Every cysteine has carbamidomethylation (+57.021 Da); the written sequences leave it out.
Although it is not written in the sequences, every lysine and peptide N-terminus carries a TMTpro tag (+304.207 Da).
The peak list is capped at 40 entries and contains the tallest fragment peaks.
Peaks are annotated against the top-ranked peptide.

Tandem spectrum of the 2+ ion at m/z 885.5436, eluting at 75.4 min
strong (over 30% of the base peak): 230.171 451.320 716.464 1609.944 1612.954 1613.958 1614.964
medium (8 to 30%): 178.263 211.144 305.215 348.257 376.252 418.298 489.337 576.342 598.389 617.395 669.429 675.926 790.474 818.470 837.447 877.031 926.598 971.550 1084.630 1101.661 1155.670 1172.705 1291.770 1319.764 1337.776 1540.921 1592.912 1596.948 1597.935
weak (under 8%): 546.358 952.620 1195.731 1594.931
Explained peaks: y1+ +K at 451.320 | y2+ +F at 598.389 | y3+ +A at 669.429 | y6+ +GLL at 952.620 | y9++ +RLE at 675.926 | b2+ +DR at 576.342 | b4+ +LE at 818.470 | b7+ +GLL at 1101.661 | b8+ +A at 1172.705 | b9+ +F at 1319.764 | b6-NH3+ at 971.550 | b7-NH3+ at 1084.630 | b8-NH3+ at 1155.670 | a4+ at 790.474 | a9+ at 1291.770 | prec-NH3++ at 877.031 | intact tag at 305.215
Candidate peptides:
#1 DRLEGLLAFK, 0.99
PTMs: only the fixed ones; Theoretical neutral mass: 1769.0697 Da; Precursor error: +1.7 ppm; Matched intensity: 30%; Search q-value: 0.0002; Source protein: Methylglutaconyl-CoA hydratase, mitochondrial (Auh, Q9JLZ3); Protein positions: 295-304; Protein's organism: Mus musculus

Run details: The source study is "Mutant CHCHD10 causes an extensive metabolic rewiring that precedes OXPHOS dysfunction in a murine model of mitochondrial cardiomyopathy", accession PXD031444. The sample derives from Mus musculus. Experimental condition: material: heart. Digestion protease: trypsin. Recorded with HCD fragmentation (instrument: Orbitrap Fusion Lumos).